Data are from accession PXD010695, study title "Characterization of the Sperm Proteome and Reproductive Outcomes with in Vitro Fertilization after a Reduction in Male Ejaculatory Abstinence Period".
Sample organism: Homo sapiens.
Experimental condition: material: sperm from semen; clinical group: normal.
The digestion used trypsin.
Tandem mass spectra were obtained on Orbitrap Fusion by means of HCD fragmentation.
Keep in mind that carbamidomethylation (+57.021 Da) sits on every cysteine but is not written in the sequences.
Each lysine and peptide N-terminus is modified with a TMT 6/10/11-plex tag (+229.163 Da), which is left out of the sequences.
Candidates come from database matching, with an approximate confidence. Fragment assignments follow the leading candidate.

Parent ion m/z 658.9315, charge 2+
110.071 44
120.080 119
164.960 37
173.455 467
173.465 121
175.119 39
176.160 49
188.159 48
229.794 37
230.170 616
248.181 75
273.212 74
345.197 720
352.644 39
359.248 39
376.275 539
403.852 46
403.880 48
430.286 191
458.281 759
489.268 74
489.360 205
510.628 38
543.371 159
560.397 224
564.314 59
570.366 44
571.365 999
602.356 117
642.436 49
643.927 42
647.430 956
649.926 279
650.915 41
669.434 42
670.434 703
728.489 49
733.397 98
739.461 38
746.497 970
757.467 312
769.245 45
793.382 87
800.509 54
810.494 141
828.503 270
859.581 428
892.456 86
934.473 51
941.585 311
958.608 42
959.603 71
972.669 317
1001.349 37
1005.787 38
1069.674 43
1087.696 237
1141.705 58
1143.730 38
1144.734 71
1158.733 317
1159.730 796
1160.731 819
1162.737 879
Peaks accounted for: 376.275 y1+ +K, 489.360 y2+ +L, 560.397 y3+ +A, 647.430 y4+ +S, 746.497 y5+ +V, 859.581 y6+ +I, 972.669 y7+ +L, 345.197 b1+ +D, 458.281 b2+ +L, 571.365 b3+ +I, 670.434 b4+ +V, 757.467 b5+ +S, 828.503 b6+ +A, 941.585 b7+ +L, 359.248 y1-NH3+, 728.489 y5-H2O+, 739.461 b5-H2O+, 810.494 b6-H2O+, 430.286 a2+, 543.371 a3+, 642.436 a4+, 800.509 a6+, 649.926 prec-H2O++, 230.170 whole tag
Possible identities: {"DLIVSALK": "almost certain, 99%"}
Modified residues: only the fixed ones | Molecular formula: C55[13C]8H111N11[15N]2O16 | Calculated mass: 1315.8481 Da | Cleavages seen: 7 of 7 | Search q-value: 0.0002 | Source protein: A-kinase anchor protein 4 (AKAP4, Q5JQC9) | Residues: 543-550 | Organism: Homo sapiens | Measured neutral mass: 1315.848 Da | Residues whose order the peaks leave open: none